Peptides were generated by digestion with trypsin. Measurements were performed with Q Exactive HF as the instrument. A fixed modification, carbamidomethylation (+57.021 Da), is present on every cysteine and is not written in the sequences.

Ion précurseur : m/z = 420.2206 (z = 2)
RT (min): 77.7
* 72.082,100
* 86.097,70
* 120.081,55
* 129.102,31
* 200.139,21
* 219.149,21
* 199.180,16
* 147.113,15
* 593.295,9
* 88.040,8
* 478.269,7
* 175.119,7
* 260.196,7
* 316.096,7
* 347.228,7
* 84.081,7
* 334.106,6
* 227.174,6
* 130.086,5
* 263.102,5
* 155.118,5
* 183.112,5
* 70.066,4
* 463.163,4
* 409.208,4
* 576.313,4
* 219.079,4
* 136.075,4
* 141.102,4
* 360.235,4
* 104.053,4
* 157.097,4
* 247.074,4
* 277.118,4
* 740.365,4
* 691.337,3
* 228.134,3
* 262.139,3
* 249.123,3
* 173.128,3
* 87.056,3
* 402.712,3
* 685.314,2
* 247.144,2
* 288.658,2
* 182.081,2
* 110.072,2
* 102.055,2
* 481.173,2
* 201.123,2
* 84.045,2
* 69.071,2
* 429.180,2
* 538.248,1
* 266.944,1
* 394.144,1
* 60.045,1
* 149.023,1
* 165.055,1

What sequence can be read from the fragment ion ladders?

Precursor: m/z 420.2206; charge: 2+; neutral mass: 838.427 Da.

y series from the C-terminal end, starting value H2O + H+ (19.018):
y1 147.113: +128.095 = K
y2 260.196: +113.083 = L/I
y3 347.228: +87.032 = S
y4 478.269: +131.041 = M
y5 593.295: +115.026 = D
y6 740.365: +147.070 = F
Last y -> MH+ (whole peptide): 99.07 = V

The peptide matched here is VFDMSIK; its mass is calculated as 838.426 Da. Telling L from I takes more than these masses.

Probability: 0.99
Peak identities:
60.045 → immonium S
72.082 → immonium V
84.081 → immonium K-NH3
86.097 → immonium L/I
88.040 → immonium D
104.053 → immonium M
120.081 → immonium F
129.102 → y1-H2O+
130.086 → y1-NH3+
147.113 → y1+
173.128 → SI-CO internal
183.112 → SI-H2O internal
201.123 → SI internal
219.079 → MS internal
219.149 → a2+
247.074 → DM internal
247.144 → b2+
260.196 → y2+
263.102 → FD internal
316.096 → DMS-H2O internal
334.106 → DMS internal
347.228 → y3+
394.144 → FDM internal
478.269 → y4+
481.173 → FDMS internal
593.295 → y5+
740.365 → y6+